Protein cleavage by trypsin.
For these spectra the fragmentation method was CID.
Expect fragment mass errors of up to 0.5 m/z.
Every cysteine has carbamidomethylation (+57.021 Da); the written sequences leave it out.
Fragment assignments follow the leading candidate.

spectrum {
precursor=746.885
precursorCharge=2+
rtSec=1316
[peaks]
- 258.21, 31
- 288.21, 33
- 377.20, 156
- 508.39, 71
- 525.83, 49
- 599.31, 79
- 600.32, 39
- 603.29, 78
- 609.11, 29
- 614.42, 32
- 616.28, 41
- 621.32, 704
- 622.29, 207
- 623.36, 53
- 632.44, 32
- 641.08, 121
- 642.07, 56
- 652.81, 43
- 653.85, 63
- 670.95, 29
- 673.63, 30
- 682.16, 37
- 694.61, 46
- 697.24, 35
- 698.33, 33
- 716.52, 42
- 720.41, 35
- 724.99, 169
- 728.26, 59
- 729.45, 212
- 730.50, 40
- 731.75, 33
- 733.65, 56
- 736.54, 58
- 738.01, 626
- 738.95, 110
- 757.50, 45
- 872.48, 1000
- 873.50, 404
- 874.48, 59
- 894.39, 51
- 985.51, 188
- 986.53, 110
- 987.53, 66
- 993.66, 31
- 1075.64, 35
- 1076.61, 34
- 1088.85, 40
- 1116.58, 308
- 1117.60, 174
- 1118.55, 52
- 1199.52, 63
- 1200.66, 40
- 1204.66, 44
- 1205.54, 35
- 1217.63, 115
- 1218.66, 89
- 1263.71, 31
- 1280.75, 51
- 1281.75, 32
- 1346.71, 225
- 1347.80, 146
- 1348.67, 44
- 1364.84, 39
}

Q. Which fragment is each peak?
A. 377.20 is y3, 508.39 is y4, 621.32 is y5, 894.39 is y8, 525.83 is y9^2, 1280.75 is y11, 641.08 is y11^2, 599.31 is b5, 757.50 is b7, 872.48 is b8, 985.51 is b9, 1116.58 is b10, 1217.63 is b11, 1346.71 is b12, 258.21 is y2-H2O, 603.29 is y5-H2O, 1199.52 is b11-H2O, 729.45 is a7, 738.01 is precursor-H2O^2, 600.32 is b5 isotope, 622.29 is y5 isotope, 873.50 is b8 isotope, 986.53 is b9 isotope, 1117.60 is b10 isotope, 1218.66 is b11 isotope, 1281.75 is y11 isotope, 1347.80 is b12 isotope

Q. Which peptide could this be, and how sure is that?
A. VITERSADLMTEK 99%